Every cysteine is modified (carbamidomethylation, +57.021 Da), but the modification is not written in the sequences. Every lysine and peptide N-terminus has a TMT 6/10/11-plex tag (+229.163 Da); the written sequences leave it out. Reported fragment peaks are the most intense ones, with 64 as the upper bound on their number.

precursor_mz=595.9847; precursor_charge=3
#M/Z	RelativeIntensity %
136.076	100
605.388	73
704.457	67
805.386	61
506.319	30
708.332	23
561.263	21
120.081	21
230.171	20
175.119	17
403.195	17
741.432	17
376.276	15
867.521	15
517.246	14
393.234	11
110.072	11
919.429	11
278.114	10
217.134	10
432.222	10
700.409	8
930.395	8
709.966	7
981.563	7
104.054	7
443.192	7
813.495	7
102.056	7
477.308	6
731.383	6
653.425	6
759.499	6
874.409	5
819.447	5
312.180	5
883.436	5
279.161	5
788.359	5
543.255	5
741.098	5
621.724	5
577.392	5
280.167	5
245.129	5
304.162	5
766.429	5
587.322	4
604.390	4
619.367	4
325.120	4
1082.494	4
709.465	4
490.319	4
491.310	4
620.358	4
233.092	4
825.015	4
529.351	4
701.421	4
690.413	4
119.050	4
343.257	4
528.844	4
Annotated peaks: 175.119 -> y1+; 304.162 -> y2+; 432.222 -> y3+; 561.263 -> y4+; 708.332 -> y5+; 805.386 -> y6+; 403.195 -> y6++; 919.429 -> y7+; 1082.494 -> y8+; 393.234 -> b1+; 506.319 -> b2+; 605.388 -> b3+; 704.457 -> b4+; 867.521 -> b5+; 981.563 -> b6+; 543.255 -> y4-H2O+; 788.359 -> y6-NH3+; 577.392 -> a3+; 217.134 -> int(PF-CO); 245.129 -> int(PF); 278.114 -> int(YN); 102.056 -> imm E; 120.081 -> imm F; 136.076 -> imm Y; 230.171 -> tag ion
First choice: YLVVYNPFEQER, probability 99%
Formula: C81[13C]4H125N18[15N]O23 | Matched intensity: 70% | From protein: Alpha-mannosidase 2 (Man2a1, P28494) | Residues: 649-660 | Residues whose order the peaks leave open: none

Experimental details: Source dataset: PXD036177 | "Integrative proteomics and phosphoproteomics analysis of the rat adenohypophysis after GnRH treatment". Taxonomy: Rattus norvegicus. Digestion of the proteins employed trypsin. Acquisition: HCD on Q Exactive HF.